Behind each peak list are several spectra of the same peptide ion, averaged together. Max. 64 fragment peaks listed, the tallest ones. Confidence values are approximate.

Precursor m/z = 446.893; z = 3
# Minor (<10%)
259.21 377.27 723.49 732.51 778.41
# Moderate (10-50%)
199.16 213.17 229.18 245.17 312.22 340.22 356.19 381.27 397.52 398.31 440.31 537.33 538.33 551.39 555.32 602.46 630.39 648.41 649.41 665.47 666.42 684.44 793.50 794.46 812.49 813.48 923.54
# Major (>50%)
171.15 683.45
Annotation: y6 683.45; b2 171.15; y6-NH3 666.42; y7 812.49; y3 or b4 398.31; y6 isotope 684.44; b4-NH3 or y3-NH3 381.27; b9-H2O or y8-H2O 923.54; y5-NH3 551.39; y7 isotope 813.48; b7-H2O(2+) 377.27
What it could be:
1. AVLNEEN[+0.9840]GLNHK	medium, 80%
2. AVLNEENGLN[+0.9840]HK	very low, 5%
These differ only in where the modification sits.

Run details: Organism(s): Zea mays. Acquired with HCD fragmentation. Fragment masses are of low resolution, good to about 0.5 m/z.